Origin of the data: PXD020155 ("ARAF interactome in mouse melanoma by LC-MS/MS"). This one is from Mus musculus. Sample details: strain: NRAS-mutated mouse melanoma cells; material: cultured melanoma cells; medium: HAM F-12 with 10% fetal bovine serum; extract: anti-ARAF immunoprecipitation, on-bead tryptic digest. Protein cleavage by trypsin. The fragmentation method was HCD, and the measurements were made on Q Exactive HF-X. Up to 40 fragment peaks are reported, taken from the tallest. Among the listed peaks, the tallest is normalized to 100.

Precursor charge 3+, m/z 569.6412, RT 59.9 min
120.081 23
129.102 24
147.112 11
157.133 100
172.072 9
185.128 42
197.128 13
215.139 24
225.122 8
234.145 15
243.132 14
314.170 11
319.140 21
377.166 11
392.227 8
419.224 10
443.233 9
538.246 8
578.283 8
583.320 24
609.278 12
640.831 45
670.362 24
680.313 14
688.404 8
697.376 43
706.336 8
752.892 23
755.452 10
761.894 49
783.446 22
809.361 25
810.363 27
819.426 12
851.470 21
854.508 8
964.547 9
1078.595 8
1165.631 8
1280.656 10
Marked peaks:
147.112 y1
234.145 y2
419.224 y4
688.404 y6
851.470 y7
964.547 y8
1078.595 y9
1165.631 y10
583.320 y10²⁺
1280.656 y11
640.831 y11²⁺
697.376 y12²⁺
761.894 y13²⁺
185.128 b2
314.170 b3
129.102 y1-H2O
752.892 y13-H2O²⁺
157.133 a2
215.139 internal LE-CO
225.122 internal LE-H2O
243.132 internal LE
Top hit: ALELDSNLYRIGQSK
Conf.: almost certain
Formula: C74H123N21O25; Monoisotopic mass: 1705.8999 Da; Intensity explained: 65%; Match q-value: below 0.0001; From protein: Myosin-9 (Myh9, Q8VDD5); Protein positions: 746-760; Taxon: Mus musculus; Neutral mass: 1705.902 Da